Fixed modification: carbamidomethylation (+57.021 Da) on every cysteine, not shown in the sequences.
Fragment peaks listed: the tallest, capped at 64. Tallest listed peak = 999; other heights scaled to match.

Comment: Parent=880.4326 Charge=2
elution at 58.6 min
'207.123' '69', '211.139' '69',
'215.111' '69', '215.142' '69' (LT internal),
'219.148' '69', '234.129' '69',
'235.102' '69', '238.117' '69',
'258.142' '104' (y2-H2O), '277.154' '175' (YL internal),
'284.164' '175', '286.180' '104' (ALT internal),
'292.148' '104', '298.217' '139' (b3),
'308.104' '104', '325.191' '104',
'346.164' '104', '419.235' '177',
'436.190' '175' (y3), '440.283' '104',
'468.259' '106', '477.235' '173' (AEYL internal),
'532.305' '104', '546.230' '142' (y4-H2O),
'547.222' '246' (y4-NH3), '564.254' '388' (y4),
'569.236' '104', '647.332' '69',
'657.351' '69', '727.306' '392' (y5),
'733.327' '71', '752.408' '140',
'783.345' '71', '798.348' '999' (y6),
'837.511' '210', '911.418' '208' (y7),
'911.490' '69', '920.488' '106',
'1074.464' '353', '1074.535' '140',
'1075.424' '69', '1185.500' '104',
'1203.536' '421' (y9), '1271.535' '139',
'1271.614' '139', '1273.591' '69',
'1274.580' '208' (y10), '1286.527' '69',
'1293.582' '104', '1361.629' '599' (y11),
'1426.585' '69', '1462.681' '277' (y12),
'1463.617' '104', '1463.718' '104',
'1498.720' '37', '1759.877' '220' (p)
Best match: LALTSAEYLAYQCEK
Confidence in the match: secure, 99%
Mods: only the fixed ones; Elemental formula: C78H122N18O26S; Precursor error: +0.5 ppm; Share of listed intensity explained: 56%; Backbone bonds with an ion: 9 of 14; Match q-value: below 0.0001; Residues the ladder does not order: L1-L3, E7-Y8, C13-K15

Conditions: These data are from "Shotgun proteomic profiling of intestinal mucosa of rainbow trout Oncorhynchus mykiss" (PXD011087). The sample was taken from Oncorhynchus mykiss. The sample: material: posterior intestinal mucosa; treatment: Yersinia ruckeri biotype 1 (CSF007-82) bath exposure; time: 3 days post exposure; extract: FASP tryptic digest. Enzyme used for proteolysis: trypsin. Data acquired on TripleTOF 5600.